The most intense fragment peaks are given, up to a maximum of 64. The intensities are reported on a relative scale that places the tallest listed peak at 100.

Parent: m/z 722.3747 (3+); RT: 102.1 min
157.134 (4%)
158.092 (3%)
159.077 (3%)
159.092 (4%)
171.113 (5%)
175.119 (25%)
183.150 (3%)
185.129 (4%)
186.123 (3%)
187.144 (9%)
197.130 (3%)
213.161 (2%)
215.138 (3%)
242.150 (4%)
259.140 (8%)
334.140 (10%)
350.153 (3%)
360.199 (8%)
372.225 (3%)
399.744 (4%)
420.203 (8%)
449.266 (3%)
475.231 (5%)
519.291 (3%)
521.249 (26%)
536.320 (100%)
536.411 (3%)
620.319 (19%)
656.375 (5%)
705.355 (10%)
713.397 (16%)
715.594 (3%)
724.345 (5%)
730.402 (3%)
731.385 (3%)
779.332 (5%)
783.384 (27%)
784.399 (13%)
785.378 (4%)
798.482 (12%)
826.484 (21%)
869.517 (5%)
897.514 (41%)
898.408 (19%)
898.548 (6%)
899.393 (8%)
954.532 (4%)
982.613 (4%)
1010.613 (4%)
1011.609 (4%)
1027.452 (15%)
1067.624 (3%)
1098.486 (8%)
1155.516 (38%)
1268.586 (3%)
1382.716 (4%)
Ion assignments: IA-CO internal at 157.134, y1-NH3 at 158.092, b2 at 159.077, IG internal at 171.113, y1 at 175.119, IA internal at 185.129, GIA internal at 242.150, y3 at 420.203, b9++ at 449.266, y4 at 521.249, y5 at 620.319, b6 at 656.375, b7 at 713.397, y6 at 783.384, a8 at 798.482, b8 at 826.484, a9 at 869.517, b9 at 897.514, y7 at 898.408, b10 at 1010.613, b10 13C at 1011.609, y8 at 1027.452, b11 at 1067.624, y9 at 1098.486, y10 at 1155.516, y11 at 1268.586, b14 at 1382.716
Top candidate: ASDRLIGIALGAEDYVTNMR
Est. probability: 0.99
Lower-ranked matches: none
Modified residues: none; Calculated monoisotopic mass: 2164.0947 Da; Source protein: Citrate lyase subunit beta (citE, A0AAX1K3W3); Location: 143-162; Residues the ladder does not order: A1-S2, D3-I6, N18-M19

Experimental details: Sample source (organism): Streptococcus mutans serotype C. The sample: material: cytoplasmic membrane; medium: Terleckyj defined medium; genotype: srtA deletion. Protease: trypsin. Measured on Q Exactive HF.